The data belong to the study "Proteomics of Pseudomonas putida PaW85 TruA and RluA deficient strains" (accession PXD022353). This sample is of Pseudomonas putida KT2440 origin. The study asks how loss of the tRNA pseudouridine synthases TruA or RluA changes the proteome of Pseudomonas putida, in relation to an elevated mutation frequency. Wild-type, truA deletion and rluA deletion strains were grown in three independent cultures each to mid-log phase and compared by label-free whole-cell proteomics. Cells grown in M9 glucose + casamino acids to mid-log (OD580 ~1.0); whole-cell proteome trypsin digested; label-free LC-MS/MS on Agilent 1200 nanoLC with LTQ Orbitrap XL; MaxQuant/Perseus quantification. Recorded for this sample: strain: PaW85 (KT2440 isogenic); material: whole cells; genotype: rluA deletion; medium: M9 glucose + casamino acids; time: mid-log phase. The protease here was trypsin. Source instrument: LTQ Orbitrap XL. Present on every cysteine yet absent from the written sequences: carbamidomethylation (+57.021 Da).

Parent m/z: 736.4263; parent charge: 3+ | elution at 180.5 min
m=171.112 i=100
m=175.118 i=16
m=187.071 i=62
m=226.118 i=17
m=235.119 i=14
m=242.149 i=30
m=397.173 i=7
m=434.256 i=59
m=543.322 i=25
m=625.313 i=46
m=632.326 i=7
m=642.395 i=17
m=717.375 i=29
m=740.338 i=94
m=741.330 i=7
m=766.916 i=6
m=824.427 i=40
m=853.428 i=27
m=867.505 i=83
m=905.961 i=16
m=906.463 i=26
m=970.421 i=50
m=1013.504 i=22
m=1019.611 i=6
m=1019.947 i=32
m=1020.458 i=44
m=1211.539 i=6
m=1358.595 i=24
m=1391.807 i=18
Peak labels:
171.11: b2
175.12: y1
242.15: b3
434.26: y8 2+
543.32: y5
642.40: y6
867.51: y8
1391.81: y14
Best hit: GLALNIPHPLAGSVPQVASPIR
Probability correct: 0.90
PTMs: none
Elemental formula: C100H167N29O27
Intensity explained: 37%
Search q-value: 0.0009
Order not shown by the fragments: G1-L2, L4-H8, P9-V14, P15-Q16, A18-I21